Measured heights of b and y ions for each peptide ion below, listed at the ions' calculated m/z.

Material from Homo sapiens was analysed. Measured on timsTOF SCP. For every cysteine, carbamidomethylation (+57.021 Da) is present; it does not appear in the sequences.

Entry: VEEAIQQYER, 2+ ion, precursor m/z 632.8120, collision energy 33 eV
(429.198, 43.3)[b(4)] (467.225, 60.0)[y(3)] (542.282, 87.4)[b(5)]
(595.283, 38.0)[y(4)] (723.342, 100.0)[y(5)] (907.463, 67.3)[y(7)]
(1036.506, 38.0)[y(8)]

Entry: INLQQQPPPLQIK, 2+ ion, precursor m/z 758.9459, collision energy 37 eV
(341.218, 28.7)[b(3)] (388.255, 60.8)[y(3)] (469.277, 53.6)[b(4)]
(501.340, 46.4)[y(4)] (597.336, 30.4)[b(5)] (598.392, 27.6)[y(5)]
(695.445, 18.8)[y(6)] (725.394, 47.5)[b(6)] (792.498, 100.0)[y(7)]
(822.447, 27.1)[b(7)] (919.500, 47.0)[b(8)] (920.556, 37.0)[y(8)]
(1048.615, 37.6)[y(9)] (1129.636, 31.5)[b(10)]

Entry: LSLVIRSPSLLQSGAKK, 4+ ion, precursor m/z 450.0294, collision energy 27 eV
(275.208, 58.2)[y(2)] (314.207, 23.3)[b(3)] (403.266, 54.0)[y(4)]
(490.298, 14.3)[y(5)] (618.357, 29.6)[y(6)] (636.375, 49.2)[y(12)++]
(654.406, 58.2)[b(12)++] (692.917, 62.9)[y(13)++] (731.441, 54.0)[y(7)]
(742.451, 100.0)[y(14)++] (844.525, 4.8)[y(8)] (866.546, 43.4)[b(8)]
(953.578, 41.3)[b(9)] (1066.662, 22.8)[b(10)]

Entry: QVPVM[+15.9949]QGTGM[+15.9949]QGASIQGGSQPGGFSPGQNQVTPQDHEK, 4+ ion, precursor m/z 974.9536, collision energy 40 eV
(424.255, 61.5)[b(4)] (571.291, 100.0)[b(5)] (699.349, 48.1)[b(6)]
(739.355, 68.1)[y(13)++] (753.353, 33.3)[y(6)] (756.371, 8.9)[b(7)]
(857.419, 86.7)[b(8)] (913.427, 76.3)[y(17)++] (914.440, 69.6)[b(9)]
(953.469, 43.7)[y(8)] (961.953, 71.9)[y(18)++] (1025.983, 74.8)[y(19)++]
(1069.499, 71.1)[y(20)++] (1126.520, 94.8)[y(22)++] (1189.534, 45.9)[b(11)]
(1190.549, 43.7)[y(23)++] (1247.091, 65.2)[y(24)++] (1290.607, 40.7)[y(25)++]
(1317.593, 34.1)[b(13)] (1326.126, 54.8)[y(26)++]

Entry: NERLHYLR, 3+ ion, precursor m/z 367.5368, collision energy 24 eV
(400.194, 100.0)[b(3)] (451.266, 26.4)[y(3)] (588.325, 59.8)[y(4)]
(650.337, 78.2)[b(5)] (701.409, 54.0)[y(5)]

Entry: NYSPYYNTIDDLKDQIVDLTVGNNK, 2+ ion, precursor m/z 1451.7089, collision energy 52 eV
(632.336, 63.1)[y(6)] (745.420, 57.7)[y(7)] (860.447, 18.1)[y(8)]
(902.368, 37.6)[b(7)] (1231.527, 50.3)[b(10)] (1443.780, 100.0)[y(13)]

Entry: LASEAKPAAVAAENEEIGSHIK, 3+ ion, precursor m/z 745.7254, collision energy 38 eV
(397.256, 53.0)[y(3)] (401.203, 25.6)[b(4)] (469.769, 70.8)[b(10)++]
(472.240, 47.6)[b(5)] (484.288, 35.7)[y(4)] (505.287, 76.2)[b(11)++]
(540.806, 75.6)[b(12)++] (541.309, 54.8)[y(5)] (600.335, 77.4)[b(6)]
(613.804, 67.9)[y(11)++] (649.323, 82.7)[y(12)++] (654.393, 100.0)[y(6)]
(662.349, 81.5)[b(14)++] (734.376, 29.2)[y(14)++] (783.436, 41.7)[y(7)]
(818.420, 45.2)[y(16)++] (839.462, 44.0)[b(9)] (882.468, 66.1)[y(17)++]
(912.479, 51.8)[y(8)] (938.531, 41.7)[b(10)] (1009.568, 29.2)[b(11)]
(1026.024, 32.7)[y(20)++] (1026.521, 44.7)[y(9)] (1080.605, 26.2)[b(12)]
(1155.564, 52.4)[y(10)] (1297.638, 21.4)[y(12)]

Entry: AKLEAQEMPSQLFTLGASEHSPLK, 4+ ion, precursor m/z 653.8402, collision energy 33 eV
(444.282, 40.6)[y(4)] (463.241, 100.0)[y(9)++] (770.404, 29.4)[b(7)]
(797.415, 63.1)[y(7)] (856.454, 51.3)[y(16)++] (868.452, 30.6)[y(8)]
(925.474, 18.1)[y(9)] (1085.530, 55.6)[b(10)]

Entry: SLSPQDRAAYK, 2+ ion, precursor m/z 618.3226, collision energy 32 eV
(288.155, 20.1)[b(3)] (310.176, 67.8)[y(2)] (381.213, 49.1)[y(3)]
(513.267, 29.0)[b(5)] (608.352, 32.3)[y(5)] (628.294, 31.8)[b(6)]
(723.378, 41.1)[y(6)] (784.395, 22.9)[b(7)] (851.437, 55.6)[y(7)]
(855.432, 34.1)[b(8)] (926.469, 10.3)[b(9)] (948.490, 100.0)[y(8)]
(1035.522, 43.9)[y(9)] (1089.532, 47.7)[b(10)]

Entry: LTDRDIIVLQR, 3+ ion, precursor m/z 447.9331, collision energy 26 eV
(301.151, 48.1)[b(5)++] (416.262, 27.7)[y(3)] (506.817, 37.0)[y(8)++]
(515.330, 39.9)[y(4)] (564.330, 37.9)[y(9)++] (601.294, 20.4)[b(5)]
(614.854, 100.0)[y(10)++] (628.414, 16.6)[y(5)] (714.378, 26.8)[b(6)]
(827.462, 13.1)[b(7)] (926.531, 13.1)[b(8)]

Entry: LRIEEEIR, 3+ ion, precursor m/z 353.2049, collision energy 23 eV
(270.192, 42.4)[b(2)] (288.203, 77.3)[y(2)] (417.246, 47.7)[y(3)]
(472.762, 100.0)[y(7)++] (512.319, 43.2)[b(4)] (546.288, 75.8)[y(4)]
(641.362, 64.4)[b(5)] (788.415, 66.7)[y(6)]